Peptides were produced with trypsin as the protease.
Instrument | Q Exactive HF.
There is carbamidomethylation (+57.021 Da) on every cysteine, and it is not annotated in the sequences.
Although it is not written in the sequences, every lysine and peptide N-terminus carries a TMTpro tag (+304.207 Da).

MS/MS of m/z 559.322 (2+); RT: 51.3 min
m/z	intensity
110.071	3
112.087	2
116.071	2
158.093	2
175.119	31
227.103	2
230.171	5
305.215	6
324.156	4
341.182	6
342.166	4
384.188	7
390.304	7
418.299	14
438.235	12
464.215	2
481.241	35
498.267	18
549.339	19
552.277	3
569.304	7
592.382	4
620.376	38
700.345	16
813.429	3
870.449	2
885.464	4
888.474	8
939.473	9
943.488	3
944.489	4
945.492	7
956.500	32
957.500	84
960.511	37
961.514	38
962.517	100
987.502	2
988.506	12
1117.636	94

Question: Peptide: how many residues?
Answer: Length: 7 residues.

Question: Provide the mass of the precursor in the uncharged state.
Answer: Neutral mass = 2 × (m/z − 1.00728) = 1116.629 Da.

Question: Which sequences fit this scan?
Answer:
1. IMAPPER	98%

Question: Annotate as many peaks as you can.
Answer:
y1	175.119
y4	498.267
y5	569.304
y6	700.345
b1	418.299
b2	549.339
b3	620.376
y1-17	158.093
y3-17	384.188
y4-17	481.241
y5-17	552.277
y6-17^2	342.166
a1	390.304
a3	592.382
prec	1117.636
internal PPE	324.156
immonium R-17	112.087
tag ion	305.215

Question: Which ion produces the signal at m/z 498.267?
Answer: Assignment for m/z 498.267: y4, i.e. the last 4 residues (PPER), charge 1+.

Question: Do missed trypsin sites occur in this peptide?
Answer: It has none.

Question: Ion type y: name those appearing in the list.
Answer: y1, y4, y5 and y6.

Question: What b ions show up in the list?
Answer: b1, b2 and b3.